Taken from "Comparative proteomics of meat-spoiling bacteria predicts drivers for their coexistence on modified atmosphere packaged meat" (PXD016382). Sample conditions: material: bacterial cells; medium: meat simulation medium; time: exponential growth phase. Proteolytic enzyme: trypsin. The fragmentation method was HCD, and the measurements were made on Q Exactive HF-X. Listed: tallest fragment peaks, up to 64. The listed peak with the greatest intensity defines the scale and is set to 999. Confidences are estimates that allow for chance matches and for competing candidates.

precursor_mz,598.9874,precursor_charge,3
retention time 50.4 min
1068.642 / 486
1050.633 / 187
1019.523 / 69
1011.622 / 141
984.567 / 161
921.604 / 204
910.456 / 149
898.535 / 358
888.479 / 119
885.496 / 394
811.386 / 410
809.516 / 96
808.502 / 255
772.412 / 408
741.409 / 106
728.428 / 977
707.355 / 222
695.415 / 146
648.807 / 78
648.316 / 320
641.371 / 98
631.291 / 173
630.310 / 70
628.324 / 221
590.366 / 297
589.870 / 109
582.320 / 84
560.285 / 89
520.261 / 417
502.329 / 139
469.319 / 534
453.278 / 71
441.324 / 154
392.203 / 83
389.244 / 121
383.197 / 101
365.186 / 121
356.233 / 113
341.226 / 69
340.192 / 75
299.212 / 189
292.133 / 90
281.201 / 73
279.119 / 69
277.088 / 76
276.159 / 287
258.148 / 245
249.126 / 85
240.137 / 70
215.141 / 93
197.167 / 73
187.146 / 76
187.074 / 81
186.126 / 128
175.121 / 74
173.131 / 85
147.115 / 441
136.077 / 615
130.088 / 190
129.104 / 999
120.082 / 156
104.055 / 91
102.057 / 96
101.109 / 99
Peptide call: KLNLDGMIVYQGANMK (0.99)
Chemical formula: C78H131N21O23S2; Error: +13.1 ppm; Intensity explained: 45%; Observed mass: 1793.940 Da
Annotated peaks: {"129.104": "y1-H2O", "136.077": "immonium Y", "469.319": "b4", "147.115": "y1", "520.261": "y5", "811.386": "y7", "772.412": "b7", "885.496": "b8", "648.316": "y6", "130.088": "y1-NH3", "631.291": "y6-NH3", "984.567": "b9", "441.324": "a4", "910.456": "y8", "356.233": "b3", "101.109": "a1", "641.371": "b6", "104.055": "immonium M", "392.203": "y3"}
Likely also present: KGIGIPELLEK (2+), giving b2 186.126, y2 276.159, b3 299.212, y3 389.244, y4 502.329, b7 695.415, y6 728.428, b8 808.502, y8 898.535, y9 1011.622, b10 1050.633, y10 1068.642